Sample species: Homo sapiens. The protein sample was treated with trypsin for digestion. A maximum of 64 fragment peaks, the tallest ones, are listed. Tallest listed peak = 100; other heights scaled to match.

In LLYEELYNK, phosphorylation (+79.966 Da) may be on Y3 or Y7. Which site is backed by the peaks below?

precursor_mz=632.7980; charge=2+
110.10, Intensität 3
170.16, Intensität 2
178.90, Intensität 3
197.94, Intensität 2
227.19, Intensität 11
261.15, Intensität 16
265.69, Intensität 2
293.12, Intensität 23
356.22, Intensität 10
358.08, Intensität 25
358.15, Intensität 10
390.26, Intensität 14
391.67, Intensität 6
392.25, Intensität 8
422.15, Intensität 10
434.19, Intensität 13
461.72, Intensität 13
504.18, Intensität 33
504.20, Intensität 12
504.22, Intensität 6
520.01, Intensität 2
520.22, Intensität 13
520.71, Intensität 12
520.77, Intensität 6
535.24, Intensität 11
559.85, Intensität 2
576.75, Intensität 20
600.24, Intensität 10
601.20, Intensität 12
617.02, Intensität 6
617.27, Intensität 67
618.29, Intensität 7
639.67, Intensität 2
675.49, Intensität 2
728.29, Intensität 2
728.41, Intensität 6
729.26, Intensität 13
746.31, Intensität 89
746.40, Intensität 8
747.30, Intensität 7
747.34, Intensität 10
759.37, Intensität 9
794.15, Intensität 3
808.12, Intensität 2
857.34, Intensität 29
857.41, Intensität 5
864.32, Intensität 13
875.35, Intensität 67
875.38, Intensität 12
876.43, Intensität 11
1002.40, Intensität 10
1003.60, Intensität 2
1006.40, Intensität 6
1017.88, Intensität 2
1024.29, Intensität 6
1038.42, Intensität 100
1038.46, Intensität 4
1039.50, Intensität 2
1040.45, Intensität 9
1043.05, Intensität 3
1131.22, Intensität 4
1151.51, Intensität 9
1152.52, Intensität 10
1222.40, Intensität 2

Compatible with y4+ at 617.27, y5+ at 746.31 and y6+ at 875.35: Y7. Not compatible: Y3. Site: Y7. Peptide: LLYEELY(+79.97)NK.

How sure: 99%
Interpreted peaks: y7+ (1038.42); y5+ (746.31); y6+ (875.35); y4+ (617.27); y3+ (504.18); y6-H2O+ (857.34); internal Y(+79.97)N (358.08); y2+ (261.15); internal LYEE (535.24); internal YEE (422.15); y8+ 13C (1152.52); y4-NH3+ (600.24); y8+ (1151.51)